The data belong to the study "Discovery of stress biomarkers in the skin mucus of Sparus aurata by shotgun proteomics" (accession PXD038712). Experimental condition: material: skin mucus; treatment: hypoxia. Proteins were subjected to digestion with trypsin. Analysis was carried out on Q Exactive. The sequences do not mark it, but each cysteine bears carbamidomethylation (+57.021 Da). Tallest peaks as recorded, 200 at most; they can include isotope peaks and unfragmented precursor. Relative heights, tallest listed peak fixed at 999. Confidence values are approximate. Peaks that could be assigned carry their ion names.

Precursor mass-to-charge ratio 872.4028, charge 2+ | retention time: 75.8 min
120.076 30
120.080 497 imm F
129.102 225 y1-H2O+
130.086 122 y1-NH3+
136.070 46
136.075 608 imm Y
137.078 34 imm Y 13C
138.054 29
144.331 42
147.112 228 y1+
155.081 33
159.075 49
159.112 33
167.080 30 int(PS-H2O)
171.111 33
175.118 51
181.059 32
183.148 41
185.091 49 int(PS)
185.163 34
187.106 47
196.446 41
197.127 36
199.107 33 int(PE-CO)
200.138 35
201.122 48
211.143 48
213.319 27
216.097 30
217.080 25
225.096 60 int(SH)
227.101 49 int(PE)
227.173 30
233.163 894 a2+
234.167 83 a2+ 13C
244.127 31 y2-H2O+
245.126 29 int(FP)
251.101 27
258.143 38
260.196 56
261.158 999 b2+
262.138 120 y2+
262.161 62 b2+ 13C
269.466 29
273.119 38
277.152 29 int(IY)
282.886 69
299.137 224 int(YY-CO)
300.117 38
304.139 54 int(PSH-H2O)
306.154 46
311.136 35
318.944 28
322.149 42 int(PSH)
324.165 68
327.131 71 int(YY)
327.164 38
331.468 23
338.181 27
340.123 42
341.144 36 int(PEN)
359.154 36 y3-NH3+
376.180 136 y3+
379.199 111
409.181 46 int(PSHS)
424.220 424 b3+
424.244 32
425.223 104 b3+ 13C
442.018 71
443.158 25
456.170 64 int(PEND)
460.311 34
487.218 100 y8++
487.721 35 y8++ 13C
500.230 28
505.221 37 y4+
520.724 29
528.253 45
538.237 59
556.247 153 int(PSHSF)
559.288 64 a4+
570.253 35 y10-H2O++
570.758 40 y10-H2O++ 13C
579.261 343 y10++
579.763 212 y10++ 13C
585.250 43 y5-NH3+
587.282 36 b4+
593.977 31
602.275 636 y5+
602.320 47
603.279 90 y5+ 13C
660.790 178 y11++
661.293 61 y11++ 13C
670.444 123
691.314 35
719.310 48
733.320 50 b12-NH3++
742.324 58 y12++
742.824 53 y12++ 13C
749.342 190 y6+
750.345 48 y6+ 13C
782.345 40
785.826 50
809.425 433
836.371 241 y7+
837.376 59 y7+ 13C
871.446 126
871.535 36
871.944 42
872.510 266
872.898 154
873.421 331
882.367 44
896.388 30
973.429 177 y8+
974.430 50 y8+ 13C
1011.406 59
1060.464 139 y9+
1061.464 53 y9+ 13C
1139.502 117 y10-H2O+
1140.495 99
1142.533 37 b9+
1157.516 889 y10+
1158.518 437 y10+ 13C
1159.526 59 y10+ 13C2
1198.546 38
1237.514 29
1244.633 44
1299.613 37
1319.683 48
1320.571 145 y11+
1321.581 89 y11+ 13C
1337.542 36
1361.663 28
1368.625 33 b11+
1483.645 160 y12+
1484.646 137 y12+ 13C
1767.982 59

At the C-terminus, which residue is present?
K, lysine.

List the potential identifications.
FIYYPSHSFPENDK, 99%

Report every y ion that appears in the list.
y1, y2, y3, y4, y5, y6, y7, y8, y9, y10, y11 and y12.

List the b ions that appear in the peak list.
b2, b3, b4, b9 and b11.